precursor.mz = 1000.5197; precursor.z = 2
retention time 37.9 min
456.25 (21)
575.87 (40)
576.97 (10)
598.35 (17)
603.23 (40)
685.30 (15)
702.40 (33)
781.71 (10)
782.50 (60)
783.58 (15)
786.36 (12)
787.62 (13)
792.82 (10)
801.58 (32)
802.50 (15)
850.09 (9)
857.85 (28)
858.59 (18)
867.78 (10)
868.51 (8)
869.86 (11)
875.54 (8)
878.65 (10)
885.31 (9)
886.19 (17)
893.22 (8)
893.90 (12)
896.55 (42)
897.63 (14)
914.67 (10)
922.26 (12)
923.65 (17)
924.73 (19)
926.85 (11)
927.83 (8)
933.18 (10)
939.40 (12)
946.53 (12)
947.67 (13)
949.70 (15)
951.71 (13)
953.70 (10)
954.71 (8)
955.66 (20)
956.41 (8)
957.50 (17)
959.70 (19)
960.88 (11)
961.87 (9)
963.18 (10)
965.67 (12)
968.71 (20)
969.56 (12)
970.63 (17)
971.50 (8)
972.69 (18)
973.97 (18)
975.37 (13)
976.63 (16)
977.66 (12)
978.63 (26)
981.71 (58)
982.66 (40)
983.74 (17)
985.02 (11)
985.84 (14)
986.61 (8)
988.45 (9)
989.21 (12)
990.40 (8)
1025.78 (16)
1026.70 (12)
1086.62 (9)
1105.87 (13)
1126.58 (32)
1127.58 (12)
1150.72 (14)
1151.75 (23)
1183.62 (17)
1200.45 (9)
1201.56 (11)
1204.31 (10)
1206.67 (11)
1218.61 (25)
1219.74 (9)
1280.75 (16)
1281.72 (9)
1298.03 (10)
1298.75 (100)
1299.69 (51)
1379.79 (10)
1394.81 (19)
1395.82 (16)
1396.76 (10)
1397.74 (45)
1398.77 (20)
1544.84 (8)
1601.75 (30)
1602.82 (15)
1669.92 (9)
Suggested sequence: [Carbamidomethyl]-DLLGFVDGTENPSGPIAIK
Conf.: 0.80
Close rivals: D[Carbamidomethyl]LLGFVDGTENPSGPIAIK, probability 0.05
Same sequence; the site is what is uncertain.
Protein match: Dye-decolorizing peroxidase (dyp, I6Y4U9); Protein positions: 143-161; Precursor neutral mass: 1999.025 Da
Ion assignments (first sequence): b4 (456.25) | y6 (598.35) | b5 (603.23) | b6 (702.40) | y8 (782.50) | y8 13C (783.58) | y16++ (801.58) | y9 (896.55) | y9 13C (897.63) | y18++ (914.67) | b9-H2O (957.50) | y11 (1126.58) | y11 13C (1127.58) | y12 (1183.62) | b11-NH3 (1201.56) | b11 (1218.61) | b11 13C (1219.74) | y13 (1298.75) | y13 13C (1299.69) | y14 (1397.74) | y14 13C (1398.77) | y15 (1544.84) | y16 (1601.75) | y16 13C (1602.82) | b16 (1669.92)

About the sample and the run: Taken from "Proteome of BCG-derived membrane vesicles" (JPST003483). The biological source of the sample is Mycobacterium tuberculosis variant bovis BCG. The sample: strain: BCG; material: membrane vesicles; extract: SDS-PAGE in-gel tryptic digest. Protein cleavage by trypsin. Data acquired on LTQ Orbitrap Velos Pro. Low-resolution MS/MS; allow 0.5 m/z on fragment masses.